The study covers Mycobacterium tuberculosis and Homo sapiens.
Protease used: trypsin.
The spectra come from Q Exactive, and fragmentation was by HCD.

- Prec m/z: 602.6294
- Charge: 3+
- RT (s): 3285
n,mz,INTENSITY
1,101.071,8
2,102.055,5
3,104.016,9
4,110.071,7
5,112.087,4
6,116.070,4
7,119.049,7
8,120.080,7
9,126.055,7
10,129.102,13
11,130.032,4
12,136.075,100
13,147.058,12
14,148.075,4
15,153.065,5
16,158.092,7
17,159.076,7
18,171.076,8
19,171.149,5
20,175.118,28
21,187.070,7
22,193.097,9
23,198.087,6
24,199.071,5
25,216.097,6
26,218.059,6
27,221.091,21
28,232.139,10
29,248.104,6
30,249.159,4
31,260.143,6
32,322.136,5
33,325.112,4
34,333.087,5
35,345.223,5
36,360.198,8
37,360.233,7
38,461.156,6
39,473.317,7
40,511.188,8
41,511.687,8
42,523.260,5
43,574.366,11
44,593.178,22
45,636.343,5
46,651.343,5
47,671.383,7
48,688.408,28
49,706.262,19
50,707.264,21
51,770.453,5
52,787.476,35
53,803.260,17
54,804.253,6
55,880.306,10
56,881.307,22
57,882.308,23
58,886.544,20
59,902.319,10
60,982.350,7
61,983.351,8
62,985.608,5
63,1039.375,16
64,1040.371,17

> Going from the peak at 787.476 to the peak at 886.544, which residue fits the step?
Observed difference: 99.068. Matching residue: valine (V). Residue mass: 99.068.

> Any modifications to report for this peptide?
Nope.

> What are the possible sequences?
QSSGENCDVVVNTLGKR
Probability correct: 0.99

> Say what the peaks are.
101.071 [a1], 102.055 [imm E], 112.087 [imm R-NH3], 158.092 [y1-NH3], 175.118 [y1], 198.087 [b2-H2O], 199.071 [b2-NH3], 216.097 [b2], 333.087 [internal NCD], 360.233 [y3], 473.317 [y4], 574.366 [y5], 671.383 [y6-NH3], 688.408 [y6], 770.453 [y7-NH3], 787.476 [y7], 803.260 [b8-H2O], 886.544 [y8], 902.319 [b9-H2O], 985.608 [y9]